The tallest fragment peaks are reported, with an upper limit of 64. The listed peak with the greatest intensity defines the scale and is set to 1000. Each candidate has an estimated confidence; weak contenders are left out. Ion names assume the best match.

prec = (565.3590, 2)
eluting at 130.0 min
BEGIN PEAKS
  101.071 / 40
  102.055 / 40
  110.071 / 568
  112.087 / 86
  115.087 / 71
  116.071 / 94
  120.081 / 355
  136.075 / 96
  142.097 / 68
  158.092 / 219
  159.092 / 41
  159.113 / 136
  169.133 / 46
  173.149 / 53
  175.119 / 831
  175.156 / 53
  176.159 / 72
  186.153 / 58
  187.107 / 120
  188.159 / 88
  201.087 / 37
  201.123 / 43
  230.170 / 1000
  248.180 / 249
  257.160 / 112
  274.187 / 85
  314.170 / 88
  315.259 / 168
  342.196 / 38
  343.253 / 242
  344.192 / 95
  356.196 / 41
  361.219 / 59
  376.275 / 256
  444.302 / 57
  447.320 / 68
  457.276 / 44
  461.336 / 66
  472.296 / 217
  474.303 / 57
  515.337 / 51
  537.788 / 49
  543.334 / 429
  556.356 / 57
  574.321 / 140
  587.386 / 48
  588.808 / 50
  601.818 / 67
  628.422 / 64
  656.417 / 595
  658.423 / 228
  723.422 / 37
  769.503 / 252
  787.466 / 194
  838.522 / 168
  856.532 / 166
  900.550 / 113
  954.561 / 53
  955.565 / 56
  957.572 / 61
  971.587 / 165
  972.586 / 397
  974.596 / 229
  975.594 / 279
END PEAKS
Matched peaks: [(230.170, "cleaved tag"), (175.119, "y1"), (656.417, "b4"), (543.334, "b3"), (769.503, "b5"), (343.253, "b1"), (658.423, "y6"), (158.092, "y1-17"), (472.296, "b2"), (787.466, "y7"), (838.522, "b6-18"), (315.259, "a1"), (856.532, "b6"), (159.113, "internal-SV-28"), (187.107, "internal-SV"), (257.160, "y2-17"), (344.192, "y3-17"), (314.170, "internal-EAL"), (112.087, "Imm-R-17"), (274.187, "y2"), (628.422, "a4"), (361.219, "y3"), (474.303, "y4"), (444.302, "a2"), (556.356, "precursor-18^2"), (515.337, "a3"), (587.386, "y5"), (457.276, "y4-17"), (201.123, "internal-LS"), (102.055, "Imm-E"), (201.087, "internal-EA")]
Peptide call: [+229.1629]-LEALLSVR
Confidence in the match: 99%
Close rivals: none close
Chemical formula: C48[13C]4H93N12[15N]O14 | Theoretical neutral mass: 1128.7069 Da | Explained intensity: 59% | Backbone bonds with an ion: 7 of 7 | Species: Mus musculus | Residues whose order the peaks leave open: none

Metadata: Species of origin: Mus musculus. The proteins were cleaved with trypsin. These are HCD spectra acquired on Q Exactive.